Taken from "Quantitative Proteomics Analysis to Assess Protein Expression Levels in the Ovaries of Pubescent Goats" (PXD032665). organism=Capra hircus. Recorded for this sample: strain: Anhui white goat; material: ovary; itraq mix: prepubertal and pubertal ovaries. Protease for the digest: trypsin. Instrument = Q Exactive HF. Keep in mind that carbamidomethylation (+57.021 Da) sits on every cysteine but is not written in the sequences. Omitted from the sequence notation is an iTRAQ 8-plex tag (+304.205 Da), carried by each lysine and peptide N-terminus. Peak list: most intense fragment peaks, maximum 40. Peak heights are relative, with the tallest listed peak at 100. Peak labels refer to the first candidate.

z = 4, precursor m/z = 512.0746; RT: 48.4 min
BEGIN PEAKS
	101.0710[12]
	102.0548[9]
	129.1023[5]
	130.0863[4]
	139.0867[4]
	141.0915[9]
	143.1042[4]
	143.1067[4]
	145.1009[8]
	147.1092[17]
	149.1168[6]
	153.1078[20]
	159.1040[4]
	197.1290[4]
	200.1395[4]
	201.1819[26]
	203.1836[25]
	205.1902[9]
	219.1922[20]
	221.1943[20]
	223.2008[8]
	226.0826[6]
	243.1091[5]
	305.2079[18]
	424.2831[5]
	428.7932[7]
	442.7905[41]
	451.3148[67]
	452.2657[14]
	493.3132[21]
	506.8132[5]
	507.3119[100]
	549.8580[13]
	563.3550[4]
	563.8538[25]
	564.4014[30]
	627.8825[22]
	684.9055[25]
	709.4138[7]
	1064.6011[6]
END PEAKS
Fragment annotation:
451.3148  y1
564.4014  y2
442.7905  b2++
507.3119  b3++
563.8538  b4++
627.8825  b5++
684.9055  b6++
424.2831  a1
243.1091  int. QN
101.0710  Q immonium
102.0548  E immonium
305.2079  intact tag
Peptide candidates:
#1 FKEIQNLIK	0.99
Modifications: only the fixed ones
Calculated monoisotopic mass: 2044.2813 Da
Precursor error: -5.8 ppm
Bonds covered: 7 of 8
Observed mass: 2044.269 Da